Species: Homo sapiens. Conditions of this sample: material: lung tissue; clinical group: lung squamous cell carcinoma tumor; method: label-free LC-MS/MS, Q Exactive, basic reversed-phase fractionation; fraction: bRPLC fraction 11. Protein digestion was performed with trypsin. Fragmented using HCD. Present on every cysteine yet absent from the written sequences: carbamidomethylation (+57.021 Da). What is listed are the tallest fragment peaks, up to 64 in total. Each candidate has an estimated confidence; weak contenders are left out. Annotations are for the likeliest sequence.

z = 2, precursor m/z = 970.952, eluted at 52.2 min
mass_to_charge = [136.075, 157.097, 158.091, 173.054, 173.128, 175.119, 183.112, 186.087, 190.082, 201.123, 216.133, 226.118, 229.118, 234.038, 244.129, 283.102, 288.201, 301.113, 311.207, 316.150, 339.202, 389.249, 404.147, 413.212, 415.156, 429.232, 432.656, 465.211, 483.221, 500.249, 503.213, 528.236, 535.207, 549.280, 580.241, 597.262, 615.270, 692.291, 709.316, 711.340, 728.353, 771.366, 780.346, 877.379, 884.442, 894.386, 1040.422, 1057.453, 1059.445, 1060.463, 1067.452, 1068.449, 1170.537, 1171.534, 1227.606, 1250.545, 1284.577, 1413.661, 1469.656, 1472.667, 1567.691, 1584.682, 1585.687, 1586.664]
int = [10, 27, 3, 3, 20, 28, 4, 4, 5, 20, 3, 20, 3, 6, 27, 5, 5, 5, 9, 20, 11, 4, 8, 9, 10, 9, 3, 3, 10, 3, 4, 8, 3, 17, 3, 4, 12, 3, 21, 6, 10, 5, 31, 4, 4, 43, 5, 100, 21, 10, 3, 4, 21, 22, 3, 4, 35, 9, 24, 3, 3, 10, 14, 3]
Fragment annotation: 175.119 -> y(1) +R, 288.201 -> y(2) +L, 389.249 -> y(3) +T, 549.280 -> y(4) +C, 709.316 -> y(5) +C, 780.346 -> y(6) +A, 894.386 -> y(7) +N, 1057.453 -> y(8) +Y, 1170.537 -> y(9) +I, 1284.577 -> y(10) +N, 1469.656 -> y(12) +GQ, 1584.682 -> y(13) +D, 157.097 -> b(1) +(carb)-L, 244.129 -> b(2) +S, 771.366 -> b(7), 884.442 -> b(8) +I, 158.091 -> y(1)-17, 692.291 -> y(5)-17, 1040.422 -> y(8)-17, 226.118 -> b(2)-18, 339.202 -> b(3)-18, 216.133 -> a(2), 173.054 -> internal-DG, 173.128 -> internal-SL-28, 183.112 -> internal-SL-18, 186.087 -> internal-GQ, 201.123 -> internal-SL, 229.118 -> internal-LD, 301.113 -> internal-DGQ, 316.150 -> internal-SLD, 413.212 -> internal-GQNI, 415.156 -> internal-DGQN, 136.075 -> imm Y, 1171.534 -> y(9) iso1, 1585.687 -> y(13) iso1
Proposed peptide: (carb)-LSLDGQNIYNACCTLR
Confidence: 99%
Modified residues: carbamylation on the N-terminus
Matched intensity: 77%
Backbone bonds with an ion: 14 of 15
From protein: Polypyrimidine tract-binding protein 1 (PTBP1, P26599)
Neutral mass: 1939.889 Da
Order taken from the database: G5-Q6